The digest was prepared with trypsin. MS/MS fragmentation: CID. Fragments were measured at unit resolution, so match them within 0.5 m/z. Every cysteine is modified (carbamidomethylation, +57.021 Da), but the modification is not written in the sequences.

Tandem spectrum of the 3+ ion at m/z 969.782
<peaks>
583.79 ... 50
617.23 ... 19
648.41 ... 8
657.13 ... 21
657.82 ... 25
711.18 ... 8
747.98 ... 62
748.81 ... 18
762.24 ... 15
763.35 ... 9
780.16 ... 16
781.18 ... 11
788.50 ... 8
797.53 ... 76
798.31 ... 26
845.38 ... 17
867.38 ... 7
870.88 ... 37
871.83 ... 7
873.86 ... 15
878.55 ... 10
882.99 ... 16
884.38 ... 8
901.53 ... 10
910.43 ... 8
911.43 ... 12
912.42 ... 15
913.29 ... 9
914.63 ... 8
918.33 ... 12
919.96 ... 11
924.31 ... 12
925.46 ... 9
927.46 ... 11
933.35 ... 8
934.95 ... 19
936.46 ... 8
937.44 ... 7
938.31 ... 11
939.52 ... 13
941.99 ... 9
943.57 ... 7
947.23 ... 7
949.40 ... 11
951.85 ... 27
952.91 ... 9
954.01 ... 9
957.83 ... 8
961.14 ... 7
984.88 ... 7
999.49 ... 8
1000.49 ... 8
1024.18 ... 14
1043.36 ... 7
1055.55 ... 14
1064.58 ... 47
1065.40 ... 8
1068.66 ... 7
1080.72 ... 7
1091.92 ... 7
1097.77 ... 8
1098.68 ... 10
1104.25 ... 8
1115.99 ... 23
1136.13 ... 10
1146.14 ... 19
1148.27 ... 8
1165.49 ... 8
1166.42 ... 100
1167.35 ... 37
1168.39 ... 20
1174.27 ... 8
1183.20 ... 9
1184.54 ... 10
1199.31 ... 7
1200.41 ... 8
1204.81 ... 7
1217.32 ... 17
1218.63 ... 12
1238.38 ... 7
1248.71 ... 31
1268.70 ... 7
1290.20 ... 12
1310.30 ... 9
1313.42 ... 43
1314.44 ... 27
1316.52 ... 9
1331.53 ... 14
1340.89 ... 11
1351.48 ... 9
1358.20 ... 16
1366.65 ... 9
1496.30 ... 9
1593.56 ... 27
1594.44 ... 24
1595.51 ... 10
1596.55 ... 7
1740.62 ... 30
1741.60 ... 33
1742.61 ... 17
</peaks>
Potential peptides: {"VGVDPDQETYINYVFPCFDSAQSVR with an M+1 precursor": "high, 90%"}
Calculated mass: 2905.3229 Da
Bond coverage: 10 of 24
Measured neutral mass: 2906.324 Da (M+1 peak)
Stretches of unproven order: V1-D4, P5-Q7, E8-Y10, P16-C17, D19-R25
Peak labels: y7 (762.24), y10 (1166.42), y10++ (583.79), y11 (1313.42), y14++ (845.38), y18++ (1098.68), y21++ (1268.70), b7 (711.18), b10 (1104.25), b12 (1331.53), b13++ (747.98), b14 (1593.56), b14++ (797.53), b15 (1740.62), b15++ (870.88), b17++ (999.49), b11-H2O (1199.31), b16-H2O++ (910.43), y11++ or b12-H2O++ (657.13), b24++ or y23-H2O++ (1366.65), y7 iso1 (763.35), y10 iso1 (1167.35), y11 iso1 (1314.44), b14 iso1 (1594.44), b15 iso1 (1741.60)